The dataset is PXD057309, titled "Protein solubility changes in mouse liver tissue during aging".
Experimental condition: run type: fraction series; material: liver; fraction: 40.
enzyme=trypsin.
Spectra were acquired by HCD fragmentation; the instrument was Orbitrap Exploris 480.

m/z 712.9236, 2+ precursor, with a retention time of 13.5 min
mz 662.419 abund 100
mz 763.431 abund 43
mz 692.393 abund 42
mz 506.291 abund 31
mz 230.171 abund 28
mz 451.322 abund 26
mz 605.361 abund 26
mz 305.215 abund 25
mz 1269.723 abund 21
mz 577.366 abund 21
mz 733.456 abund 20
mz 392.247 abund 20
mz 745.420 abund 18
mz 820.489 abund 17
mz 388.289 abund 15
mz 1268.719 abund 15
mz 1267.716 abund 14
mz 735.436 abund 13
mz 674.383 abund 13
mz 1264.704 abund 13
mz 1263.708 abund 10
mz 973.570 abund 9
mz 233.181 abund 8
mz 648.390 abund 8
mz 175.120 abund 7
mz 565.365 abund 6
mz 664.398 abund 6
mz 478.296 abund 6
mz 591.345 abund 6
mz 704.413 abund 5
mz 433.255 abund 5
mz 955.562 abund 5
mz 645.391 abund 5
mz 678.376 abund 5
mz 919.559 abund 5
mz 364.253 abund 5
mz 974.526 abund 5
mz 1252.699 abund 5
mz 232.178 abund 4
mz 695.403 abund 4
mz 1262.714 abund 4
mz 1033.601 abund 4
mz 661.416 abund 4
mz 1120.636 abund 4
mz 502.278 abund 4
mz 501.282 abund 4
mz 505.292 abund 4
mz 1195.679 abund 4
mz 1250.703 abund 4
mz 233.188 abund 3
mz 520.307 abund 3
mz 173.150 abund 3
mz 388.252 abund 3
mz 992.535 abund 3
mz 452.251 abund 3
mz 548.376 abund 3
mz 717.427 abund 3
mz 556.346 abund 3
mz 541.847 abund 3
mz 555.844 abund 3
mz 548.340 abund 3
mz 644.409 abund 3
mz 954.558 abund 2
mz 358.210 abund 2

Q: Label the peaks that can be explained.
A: {"662.419": "y3", "763.431": "b5", "692.393": "b4", "506.291": "b2", "451.322": "y1", "605.361": "b3", "305.215": "intact tag", "577.366": "a3", "733.456": "y4", "392.247": "b1", "745.420": "b5-H2O", "820.489": "y5", "735.436": "a5", "674.383": "b4-H2O", "565.365": "y2", "664.398": "a4", "478.296": "a2", "704.413": "p-NH3(2+)", "645.391": "y3-NH3", "919.559": "y6", "364.253": "a1", "974.526": "b7", "1033.601": "y7", "548.340": "y2-NH3", "644.409": "y3-H2O"}

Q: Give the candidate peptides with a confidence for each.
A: (tmtpro)-SNVSAPNK(tmtpro) [secure, 99%]

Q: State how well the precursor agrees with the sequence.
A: The m/z calculates to 712.9213, so the error is +3.2 ppm.